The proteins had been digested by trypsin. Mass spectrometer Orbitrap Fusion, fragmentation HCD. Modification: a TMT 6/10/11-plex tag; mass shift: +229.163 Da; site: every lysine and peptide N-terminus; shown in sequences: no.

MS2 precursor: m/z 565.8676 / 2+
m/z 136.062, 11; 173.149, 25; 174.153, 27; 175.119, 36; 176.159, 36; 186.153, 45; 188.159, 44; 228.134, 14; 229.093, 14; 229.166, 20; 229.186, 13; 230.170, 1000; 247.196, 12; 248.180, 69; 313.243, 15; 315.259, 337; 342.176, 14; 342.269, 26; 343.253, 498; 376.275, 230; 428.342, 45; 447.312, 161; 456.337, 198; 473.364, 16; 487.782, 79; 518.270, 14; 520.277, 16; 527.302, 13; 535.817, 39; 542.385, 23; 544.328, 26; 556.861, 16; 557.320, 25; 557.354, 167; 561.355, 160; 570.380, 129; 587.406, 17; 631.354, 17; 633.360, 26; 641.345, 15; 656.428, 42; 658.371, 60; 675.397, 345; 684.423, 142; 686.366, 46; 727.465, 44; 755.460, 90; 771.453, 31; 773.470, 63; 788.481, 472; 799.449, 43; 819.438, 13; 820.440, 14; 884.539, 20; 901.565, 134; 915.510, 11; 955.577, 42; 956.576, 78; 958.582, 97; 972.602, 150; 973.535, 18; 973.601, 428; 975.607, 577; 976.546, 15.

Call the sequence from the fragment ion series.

Precursor m/z 565.8676 at 2+ works out to 1129.721 Da neutral mass.

Start at 19.018 (water plus a proton) and follow the y series from the C-terminus:
y1 376.275: +357.257 = K(+229.16)
y2 447.312: +71.037 = A
y 561.355: +114.043 = possibly N, or G + G
y 675.397: +114.042 = N
y 788.481: +113.084 = L/I
Interval from the last y ion to the full peptide (MH+): 342.25 = L/I with the terminal +229.16

b series (read from the N-terminus; start 1.007, a proton):
b1 343.253: +342.246 = L/I with the terminal +229.16
b2 456.337: +113.084 = L/I
b3 570.380: +114.043 = N
b 684.423: +114.043 = possibly N, or G + G
b 755.460: +71.037 = A
Last b ion to whole peptide (MH+, less water): 357.26 = K(+229.16)

That gives LLN[114.043 Da]AK; these steps do not settle the rest. Each L may be isoleucine.

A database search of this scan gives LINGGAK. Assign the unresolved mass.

The gap of 114.043 is GG, calculated 114.043.
The peptide's calculated mass is 1129.722 Da.

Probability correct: 0.99
Peak assignments:
228.134  internal-IN
229.093  internal-NGG
230.170  tag ion
315.259  a1
342.176  internal-INGG
343.253  b1
376.275  y1
428.342  a2
447.312  y2
456.337  b2
542.385  a3
544.328  y4-NH3
556.861  parent-H2O^2+
557.354  parent-NH3^2+
561.355  y4
570.380  b3
656.428  a5
658.371  y5-NH3
675.397  y5
684.423  b5
727.465  a6
755.460  b6
771.453  y6-NH3
788.481  y6